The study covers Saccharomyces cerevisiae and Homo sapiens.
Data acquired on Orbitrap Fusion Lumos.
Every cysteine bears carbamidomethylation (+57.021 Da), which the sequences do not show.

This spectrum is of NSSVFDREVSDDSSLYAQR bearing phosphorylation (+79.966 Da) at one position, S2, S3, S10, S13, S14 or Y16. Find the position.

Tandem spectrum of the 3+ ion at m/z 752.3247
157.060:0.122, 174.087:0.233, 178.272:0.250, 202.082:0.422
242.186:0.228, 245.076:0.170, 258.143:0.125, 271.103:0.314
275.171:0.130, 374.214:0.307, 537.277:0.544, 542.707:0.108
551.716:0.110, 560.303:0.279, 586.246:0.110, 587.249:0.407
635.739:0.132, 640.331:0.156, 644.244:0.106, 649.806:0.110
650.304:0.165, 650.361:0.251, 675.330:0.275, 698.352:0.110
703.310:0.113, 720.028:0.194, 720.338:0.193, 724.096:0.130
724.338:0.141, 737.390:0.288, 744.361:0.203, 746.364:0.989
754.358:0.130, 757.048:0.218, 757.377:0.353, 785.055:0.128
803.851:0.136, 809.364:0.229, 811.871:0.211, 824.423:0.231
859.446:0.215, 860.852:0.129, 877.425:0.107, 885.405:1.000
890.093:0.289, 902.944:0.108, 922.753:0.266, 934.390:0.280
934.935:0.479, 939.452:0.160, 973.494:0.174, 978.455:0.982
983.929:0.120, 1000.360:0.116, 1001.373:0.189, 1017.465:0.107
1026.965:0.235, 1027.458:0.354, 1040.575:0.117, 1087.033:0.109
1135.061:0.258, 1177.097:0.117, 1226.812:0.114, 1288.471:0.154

The site is S10, that is, NSSVFDREVS(ph)DDSSLYAQR. Compatible with y7 at 824.423 and y8 at 939.452: S10. Not compatible: S13. The ions y6 at 737.390, y7 at 824.423 and y8 at 939.452 fit S10 and not S14. Ion(s) y4 at 537.277, y5 at 650.361 and y6 at 737.390: match for S10, no match for Y16.

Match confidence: confident, 99%
Peak annotations:
ion	m/z
y3 +AQR	374.214
y4 +Y	537.277
y5 +L	650.361
y6 +S	737.390
y7 +S	824.423
y8 +D	939.452
y14^2	860.852
y15^2 +F	934.390
y16^2 +V	983.929
b2 +NS	202.082
y13-98^2	754.358
y14-98^2	811.871
y15-98^2	885.405
y16-98^2	934.935
y17-98^2	978.455
b3-18	271.103
b9-17	1017.465
a2	174.087